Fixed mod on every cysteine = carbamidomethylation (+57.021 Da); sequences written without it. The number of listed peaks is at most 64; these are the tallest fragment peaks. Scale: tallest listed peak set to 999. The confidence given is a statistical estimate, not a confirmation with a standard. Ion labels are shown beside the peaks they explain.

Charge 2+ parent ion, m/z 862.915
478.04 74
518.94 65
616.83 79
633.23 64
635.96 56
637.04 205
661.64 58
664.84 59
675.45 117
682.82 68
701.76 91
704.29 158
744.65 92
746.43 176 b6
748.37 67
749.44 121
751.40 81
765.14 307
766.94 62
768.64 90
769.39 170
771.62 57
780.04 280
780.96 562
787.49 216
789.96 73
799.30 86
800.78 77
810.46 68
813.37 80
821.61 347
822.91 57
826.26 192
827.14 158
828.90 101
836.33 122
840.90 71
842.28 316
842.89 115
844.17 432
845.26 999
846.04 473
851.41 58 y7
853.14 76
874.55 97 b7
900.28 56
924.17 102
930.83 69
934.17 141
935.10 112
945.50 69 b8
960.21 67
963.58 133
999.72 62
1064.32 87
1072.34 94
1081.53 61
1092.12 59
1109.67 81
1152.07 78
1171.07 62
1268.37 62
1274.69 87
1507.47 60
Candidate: FQPFLLQAM[+15.9949]DELQE [high]
Chemical formula: C78H117N17O25S
Calculated mass: 1723.8127 Da
Explained intensity: 4%
Cleavages seen: 3 of 13

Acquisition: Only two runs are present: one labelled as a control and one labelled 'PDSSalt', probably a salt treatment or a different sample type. Digest: trypsin. Acquired with CID fragmentation. Low-resolution MS/MS; allow 0.5 m/z on fragment masses.